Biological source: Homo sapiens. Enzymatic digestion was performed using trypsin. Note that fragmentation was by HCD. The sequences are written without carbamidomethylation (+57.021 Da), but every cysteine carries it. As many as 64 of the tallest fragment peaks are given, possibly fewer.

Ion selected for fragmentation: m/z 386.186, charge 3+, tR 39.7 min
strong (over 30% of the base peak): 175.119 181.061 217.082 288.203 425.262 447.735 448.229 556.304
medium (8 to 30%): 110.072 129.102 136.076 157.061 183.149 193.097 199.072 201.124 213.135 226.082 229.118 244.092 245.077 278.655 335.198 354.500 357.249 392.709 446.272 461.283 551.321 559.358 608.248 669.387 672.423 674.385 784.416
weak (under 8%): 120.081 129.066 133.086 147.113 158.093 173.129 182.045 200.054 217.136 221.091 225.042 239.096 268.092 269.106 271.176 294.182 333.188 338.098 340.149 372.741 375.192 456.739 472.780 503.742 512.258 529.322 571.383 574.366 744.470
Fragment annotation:
110.072	imm(H)
158.093	y1-NH3
175.119	y1
201.124	DL-CO internal
213.135	y3^2
217.082	a2
229.118	DL internal
244.092	QD internal
245.077	b2
269.106	MH internal
271.176	y2-NH3
278.655	y4^2
288.203	y2
335.198	y5^2
392.709	y6^2
425.262	y3
447.735	y7-H2O^2
448.229	y7-NH3^2
456.739	y7^2
512.258	y8-H2O^2
556.304	y4
669.387	y5
784.416	y6
ID: DEQDLMHIR - 0.99
Modified residues: none; Chemical formula: C47H77N15O17S; Theoretical neutral mass: 1155.5343 Da; Protein match: NUAK family SNF1-like kinase 2 (NUAK2, Q9H093); Measured neutral mass: 1155.536 Da; Residues whose order the peaks leave open: D1-E2